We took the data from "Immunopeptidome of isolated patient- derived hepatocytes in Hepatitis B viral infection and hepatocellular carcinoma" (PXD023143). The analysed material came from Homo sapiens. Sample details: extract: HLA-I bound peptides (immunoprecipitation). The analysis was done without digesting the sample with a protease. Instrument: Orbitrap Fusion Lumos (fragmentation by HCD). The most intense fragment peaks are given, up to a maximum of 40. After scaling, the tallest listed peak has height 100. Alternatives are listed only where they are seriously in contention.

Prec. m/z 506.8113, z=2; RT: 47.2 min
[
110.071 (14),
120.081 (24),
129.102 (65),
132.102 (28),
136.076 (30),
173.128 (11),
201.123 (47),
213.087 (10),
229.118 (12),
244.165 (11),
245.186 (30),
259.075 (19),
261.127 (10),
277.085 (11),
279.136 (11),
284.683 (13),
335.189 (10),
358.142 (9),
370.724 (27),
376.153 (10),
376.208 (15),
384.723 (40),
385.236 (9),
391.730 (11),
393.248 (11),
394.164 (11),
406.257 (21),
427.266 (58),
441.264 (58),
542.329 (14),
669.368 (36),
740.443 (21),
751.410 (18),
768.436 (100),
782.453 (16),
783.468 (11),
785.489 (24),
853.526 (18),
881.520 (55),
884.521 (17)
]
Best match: KTRPGEVLI, probability 98%
PTMs: none | Chemical formula: C45H81N13O13 | Monoisotopic mass: 1011.6077 Da | Precursor error: +0.4 ppm | Backbone bonds with an ion: 5 of 8 | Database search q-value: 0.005 | From protein: BBSome complex member BBS5 (BBS5, Q8N3I7) | Species: Homo sapiens | Neutral mass: 1011.608 Da | Residues the ladder does not order: R3-E6
Annotated peaks: 132.102 -> y1 | 201.123 -> int EV-CO | 229.118 -> int EV | 245.186 -> y2 | 335.189 -> b6(2+) | 376.208 -> b7-NH3(2+) | 384.723 -> b7(2+) | 441.264 -> b8(2+) | 669.368 -> b6 | 740.443 -> a7 | 751.410 -> b7-NH3 | 768.436 -> b7 | 783.468 -> y7 | 853.526 -> a8 | 881.520 -> b8 | 884.521 -> y8